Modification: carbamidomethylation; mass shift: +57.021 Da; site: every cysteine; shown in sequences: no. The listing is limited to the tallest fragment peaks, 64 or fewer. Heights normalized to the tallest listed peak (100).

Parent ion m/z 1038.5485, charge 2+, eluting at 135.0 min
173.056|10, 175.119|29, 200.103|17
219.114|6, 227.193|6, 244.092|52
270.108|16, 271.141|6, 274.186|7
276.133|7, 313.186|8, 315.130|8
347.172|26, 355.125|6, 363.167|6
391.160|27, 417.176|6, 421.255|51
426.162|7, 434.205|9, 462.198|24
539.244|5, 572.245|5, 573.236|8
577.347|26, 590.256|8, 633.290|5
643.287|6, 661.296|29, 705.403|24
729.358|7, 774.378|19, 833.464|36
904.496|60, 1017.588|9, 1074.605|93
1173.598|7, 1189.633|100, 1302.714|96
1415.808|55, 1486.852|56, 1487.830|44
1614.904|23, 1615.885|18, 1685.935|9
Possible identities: {"DGAFAQALLDGLAQQGVFVR": "99%"}
Calculated monoisotopic mass: 2075.0800 Da | Backbone bonds with an ion: 17 of 19 | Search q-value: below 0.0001 | Precursor neutral mass: 2075.082 Da | Order not fixed by the main ion series: D1-G2, G16-V17
Peak identities: 1189.633 y11+; 1302.714 y12+; 1074.605 y10+; 904.496 y8+; 1486.852 y14+; 1415.808 y13+; 244.092 b3+; 421.255 y3+; 833.464 y7+; 175.119 y1+; 661.296 b7+; 391.160 b4+; 347.172 internal FAQ; 577.347 y5+; 462.198 b5+; 705.403 y6+; 1614.904 y15+; 774.378 b8+; 200.103 internal AQ; 173.056 b2+; 1017.588 y9+; 1685.935 y16+; 434.205 a5+; 590.256 b6+; 573.236 b6-NH3+; 313.186 internal QAL; 276.133 internal GAF; 274.186 y2+; 363.167 a4+; 219.114 internal AF; 271.141 internal AQA; 643.287 b7-H2O+; 572.245 b6-H2O+

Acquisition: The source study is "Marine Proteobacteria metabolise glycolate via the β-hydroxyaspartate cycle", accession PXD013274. Biological source: Paracoccus denitrificans PD1222. Experimental condition: strain: PD1222; material: cells; time: mid-exponential phase; extract: SDS lysate, tryptic peptides (SP3). Enzymatic digestion was performed using trypsin. MS/MS acquired on Q Exactive.